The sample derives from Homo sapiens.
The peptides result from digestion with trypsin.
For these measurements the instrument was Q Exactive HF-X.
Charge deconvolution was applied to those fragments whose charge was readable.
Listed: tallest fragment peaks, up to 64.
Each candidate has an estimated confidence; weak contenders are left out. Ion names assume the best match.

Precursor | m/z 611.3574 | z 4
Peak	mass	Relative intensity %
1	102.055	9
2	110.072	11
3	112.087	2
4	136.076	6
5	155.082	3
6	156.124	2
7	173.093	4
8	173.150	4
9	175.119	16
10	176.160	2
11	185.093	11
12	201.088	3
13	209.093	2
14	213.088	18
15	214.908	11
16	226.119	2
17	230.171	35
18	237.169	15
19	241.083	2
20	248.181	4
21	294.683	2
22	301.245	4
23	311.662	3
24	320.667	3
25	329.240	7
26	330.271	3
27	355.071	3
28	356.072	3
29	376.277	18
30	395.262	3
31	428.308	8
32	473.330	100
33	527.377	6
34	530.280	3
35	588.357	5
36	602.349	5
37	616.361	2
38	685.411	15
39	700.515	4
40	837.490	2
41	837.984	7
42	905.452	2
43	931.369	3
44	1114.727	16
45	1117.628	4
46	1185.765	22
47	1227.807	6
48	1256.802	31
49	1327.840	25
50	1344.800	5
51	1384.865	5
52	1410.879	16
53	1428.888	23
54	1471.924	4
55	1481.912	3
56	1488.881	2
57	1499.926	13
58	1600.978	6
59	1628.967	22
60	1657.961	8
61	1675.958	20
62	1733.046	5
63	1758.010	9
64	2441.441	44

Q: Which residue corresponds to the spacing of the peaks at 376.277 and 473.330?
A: That is a gap of 97.053, so it matches proline (P) (residue mass 97.053).

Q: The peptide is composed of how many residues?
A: A total of 17 residues.

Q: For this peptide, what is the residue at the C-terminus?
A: K, lysine.

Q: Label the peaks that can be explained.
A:
- 473.330: y2
- 230.171: tag ion
- 1256.802: b8
- 1327.840: b9
- 1428.888: b10
- 1628.967: b12
- 1185.765: b7
- 213.088: internal PD
- 376.277: y1
- 1114.727: b6
- 1410.879: b10-H2O
- 237.169: y2++
- 685.411: y4
- 1499.926: b11
- 185.093: internal PD-CO
- 102.055: E immonium
- 1758.010: b13
- 428.308: b2
- 329.240: b1
- 527.377: b3
- 1600.978: a12
- 588.357: y3
- 173.093: internal AT
- 301.245: a1
- 1471.924: a11
- 1481.912: b11-H2O
- 155.082: internal AT-H2O
- 201.088: internal AE
- 294.683: y3++

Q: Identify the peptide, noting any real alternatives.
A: (tmt)-VVVTEK(tmt)AAATAEEPDPK(tmt)
Confidence in the match: 99%